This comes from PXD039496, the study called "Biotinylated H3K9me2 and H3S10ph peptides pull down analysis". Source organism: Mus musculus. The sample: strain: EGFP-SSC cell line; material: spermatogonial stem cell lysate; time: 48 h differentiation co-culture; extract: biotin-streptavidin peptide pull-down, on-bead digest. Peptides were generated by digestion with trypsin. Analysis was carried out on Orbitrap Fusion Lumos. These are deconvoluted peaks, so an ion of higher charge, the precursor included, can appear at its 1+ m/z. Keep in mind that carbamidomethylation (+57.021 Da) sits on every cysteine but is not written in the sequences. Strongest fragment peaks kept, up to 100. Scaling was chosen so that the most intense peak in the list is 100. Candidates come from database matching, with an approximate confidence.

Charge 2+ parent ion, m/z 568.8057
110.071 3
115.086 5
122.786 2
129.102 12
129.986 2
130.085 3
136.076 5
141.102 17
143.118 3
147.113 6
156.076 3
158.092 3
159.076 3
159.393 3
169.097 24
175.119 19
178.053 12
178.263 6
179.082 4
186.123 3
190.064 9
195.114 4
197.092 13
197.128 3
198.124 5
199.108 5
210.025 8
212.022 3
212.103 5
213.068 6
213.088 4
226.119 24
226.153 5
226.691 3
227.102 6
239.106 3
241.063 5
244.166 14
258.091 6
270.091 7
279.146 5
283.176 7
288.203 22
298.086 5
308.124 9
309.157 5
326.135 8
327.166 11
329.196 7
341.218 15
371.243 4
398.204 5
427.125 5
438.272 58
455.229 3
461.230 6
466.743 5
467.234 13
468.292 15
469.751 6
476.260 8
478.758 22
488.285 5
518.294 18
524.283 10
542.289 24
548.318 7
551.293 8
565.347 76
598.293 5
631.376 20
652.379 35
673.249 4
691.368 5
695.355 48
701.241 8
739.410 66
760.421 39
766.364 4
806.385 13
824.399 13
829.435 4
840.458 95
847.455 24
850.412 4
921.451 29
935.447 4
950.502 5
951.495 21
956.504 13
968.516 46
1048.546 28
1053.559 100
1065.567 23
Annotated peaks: y1 175.12 | y3 371.24 | y4 468.29 | y5 565.35 | y5++ 283.18 | y6 652.38 | y7 739.41 | y8 840.46 | y9 968.52 | y10 1065.57 | b2 169.10 | b4 398.20 | y1-NH3 158.09 | y5-NH3 548.32 | y9-H2O 950.50 | y9-NH3 951.50 | y10-NH3 1048.55 | y10-H2O++ 524.28 | b3-H2O 279.15 | a2 141.10 | internal PQT-H2O 309.16 | internal PQT 327.17
Match: APQTSSPPPVR
Probability: 99%
Chemical formula: C49H81N15O16; Monoisotopic mass: 1135.5986 Da; Error: -1.5 ppm; Matched intensity: 40%; Protein match: Serine/arginine repetitive matrix protein 1 (Srrm1, Q52KI8); Protein's organism: Mus musculus; Order taken from the database: P9-V10